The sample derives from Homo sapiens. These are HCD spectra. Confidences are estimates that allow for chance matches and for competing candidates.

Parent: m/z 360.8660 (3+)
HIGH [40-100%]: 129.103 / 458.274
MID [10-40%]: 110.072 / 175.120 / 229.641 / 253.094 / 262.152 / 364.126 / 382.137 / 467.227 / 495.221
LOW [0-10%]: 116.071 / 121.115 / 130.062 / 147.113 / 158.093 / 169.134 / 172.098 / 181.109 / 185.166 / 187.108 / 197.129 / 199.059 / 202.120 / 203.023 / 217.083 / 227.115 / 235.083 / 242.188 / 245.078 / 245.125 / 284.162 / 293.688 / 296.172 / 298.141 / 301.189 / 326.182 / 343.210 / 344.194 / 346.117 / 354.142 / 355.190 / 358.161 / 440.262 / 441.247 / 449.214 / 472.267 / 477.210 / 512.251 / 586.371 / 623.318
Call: HDELKPVSR
Probability: 99%
Modifications: none | Elemental formula: C46H77N15O15 | Calculated monoisotopic mass: 1079.5724 Da | Precursor mass error: +3.5 ppm | Order taken from the database: P6-V7
Ions assigned:
| m/z | ion |
|---|---|
| 175.120 | y1 |
| 262.152 | y2 |
| 458.274 | y4 |
| 229.641 | y4++ |
| 586.371 | y5 |
| 293.688 | y5++ |
| 472.267 | y8++ |
| 253.094 | b2 |
| 382.137 | b3 |
| 495.221 | b4 |
| 623.318 | b5 |
| 158.093 | y1-NH3 |
| 245.125 | y2-NH3 |
| 343.210 | y3-H2O |
| 344.194 | y3-NH3 |
| 440.262 | y4-H2O |
| 441.247 | y4-NH3 |
| 235.083 | b2-H2O |
| 364.126 | b3-H2O |
| 477.210 | b4-H2O |
| 354.142 | a3 |
| 467.227 | a4 |
| 355.190 | precursor-NH3+++ |
| 169.134 | internal-PV-CO |
| 187.108 | internal-VS |
| 197.129 | internal-PV |
| 217.083 | internal-DE-CO |
| 242.188 | internal-LK |
| 245.078 | internal-DE |
| 284.162 | internal-PVS |
| 358.161 | internal-DEL |
| 110.072 | immonium H |